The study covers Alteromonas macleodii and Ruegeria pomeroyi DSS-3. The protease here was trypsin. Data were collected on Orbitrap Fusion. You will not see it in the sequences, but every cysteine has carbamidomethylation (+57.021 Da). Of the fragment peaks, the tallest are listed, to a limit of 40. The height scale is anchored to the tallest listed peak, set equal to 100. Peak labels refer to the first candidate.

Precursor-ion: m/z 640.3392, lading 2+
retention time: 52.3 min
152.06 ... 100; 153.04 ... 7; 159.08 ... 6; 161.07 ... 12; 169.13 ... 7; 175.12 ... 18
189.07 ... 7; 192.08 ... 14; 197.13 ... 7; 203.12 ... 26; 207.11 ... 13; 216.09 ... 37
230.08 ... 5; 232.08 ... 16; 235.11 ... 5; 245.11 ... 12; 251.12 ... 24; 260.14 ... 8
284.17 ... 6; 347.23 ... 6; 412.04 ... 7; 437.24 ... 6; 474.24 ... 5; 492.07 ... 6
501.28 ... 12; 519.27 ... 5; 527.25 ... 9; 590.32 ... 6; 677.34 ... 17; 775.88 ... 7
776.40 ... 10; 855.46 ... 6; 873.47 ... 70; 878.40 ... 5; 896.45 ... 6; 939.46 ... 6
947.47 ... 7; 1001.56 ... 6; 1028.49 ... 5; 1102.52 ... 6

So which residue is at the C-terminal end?
K, lysine.

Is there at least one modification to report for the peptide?
No, none to report.

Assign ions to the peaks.
347.23 y3 +SIK, 519.27 y5 +GD, 590.32 y6 +A, 677.34 y7 +S, 873.47 y9 +PV, 437.24 y9^2, 1001.56 y10 +K, 501.28 y10^2, 855.46 y9-18, 251.12 a2, 527.25 internal PVSAGD

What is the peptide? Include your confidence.
- FMKPVSAGDSIK	confident

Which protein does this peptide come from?
Phenylacetic acid degradation protein PaaZ (paaZ, Q5LVG7, Ruegeria pomeroyi), residues 619 to 630.

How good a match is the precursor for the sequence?
From the calculated m/z, 640.3394, an error of -0.3 ppm follows.